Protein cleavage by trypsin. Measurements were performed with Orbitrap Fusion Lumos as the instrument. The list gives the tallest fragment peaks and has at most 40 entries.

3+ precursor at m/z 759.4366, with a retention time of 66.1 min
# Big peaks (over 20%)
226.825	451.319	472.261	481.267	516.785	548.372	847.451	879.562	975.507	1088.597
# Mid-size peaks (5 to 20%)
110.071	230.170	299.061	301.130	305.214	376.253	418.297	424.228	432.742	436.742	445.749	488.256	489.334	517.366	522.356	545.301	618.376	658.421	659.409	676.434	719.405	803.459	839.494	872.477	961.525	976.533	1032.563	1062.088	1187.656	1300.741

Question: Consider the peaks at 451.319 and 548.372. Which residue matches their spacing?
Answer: Peak-to-peak difference 97.053; matches proline (P), residue mass 97.053.

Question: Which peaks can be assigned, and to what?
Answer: 451.32 -> y1; 548.37 -> y2; 676.43 -> y3; 839.49 -> y4; 376.25 -> b1; 489.33 -> b2; 618.38 -> b3; 847.45 -> b5; 975.51 -> b6; 1088.60 -> b7; 1187.66 -> b8; 1300.74 -> b9; 719.41 -> b10++; 658.42 -> y3-H2O; 659.41 -> y3-NH3; 301.13 -> internal HY; 110.07 -> H immonium; 305.21 -> whole tag

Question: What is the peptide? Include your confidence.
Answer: [TMTpro]-ALENDQLVIHYQPK[TMTpro], 0.99

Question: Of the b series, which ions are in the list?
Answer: b1, b2, b3, b5, b6, b7, b8, b9 and b10.

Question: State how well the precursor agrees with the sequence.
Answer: Taking 759.4347 as the calculated m/z, the error equals +2.5 ppm.

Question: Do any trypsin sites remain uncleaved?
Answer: None present.

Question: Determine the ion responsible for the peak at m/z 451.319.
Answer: Identity of m/z 451.319: y1 - the last residue (K), charge 1+.